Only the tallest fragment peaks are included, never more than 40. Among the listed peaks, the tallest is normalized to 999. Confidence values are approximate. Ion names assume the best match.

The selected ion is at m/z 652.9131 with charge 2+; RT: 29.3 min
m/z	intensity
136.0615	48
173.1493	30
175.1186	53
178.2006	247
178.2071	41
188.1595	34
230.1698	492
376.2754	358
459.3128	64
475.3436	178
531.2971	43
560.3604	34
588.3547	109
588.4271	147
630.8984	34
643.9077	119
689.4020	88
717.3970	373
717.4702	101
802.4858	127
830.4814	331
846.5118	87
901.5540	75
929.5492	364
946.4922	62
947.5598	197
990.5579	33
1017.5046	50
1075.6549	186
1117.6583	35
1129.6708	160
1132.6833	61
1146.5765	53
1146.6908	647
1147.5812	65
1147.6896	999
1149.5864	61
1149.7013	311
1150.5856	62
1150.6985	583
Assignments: [(376.2754, "y1+ +K(tmt)"), (475.3436, "y2+ +V"), (588.4271, "y3+ +I"), (717.4702, "y4+ +E"), (846.5118, "y5+ +E"), (947.5598, "y6+ +T"), (459.3128, "b2+ +K(tmt)T"), (588.3547, "b3+ +E"), (717.3970, "b4+ +E"), (830.4814, "b5+ +I"), (929.5492, "b6+ +V"), (560.3604, "a3+"), (689.4020, "a4+"), (802.4858, "a5+"), (901.5540, "a6+"), (643.9077, "p-H2O++"), (230.1698, "tag ion")]
Interpretation: K(tmt)TEEIVK(tmt) 0.65; alternatively (tmt)-KTEEIVK(tmt) 0.30
Species: Mus musculus
Measured neutral mass: 1303.812 Da

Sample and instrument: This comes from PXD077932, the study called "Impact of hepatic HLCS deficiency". The sample was prepared from Mus musculus. The sample: run type: fraction series; material: liver; genotype: Hlcs floxed; time: 24 h fasted; tmt mix: eGFP-injected control and iCre-injected Hlcs liver knockout; fraction: 17. Proteins were digested with trypsin. Fragment spectra were generated by HCD and measured on Orbitrap Fusion Lumos.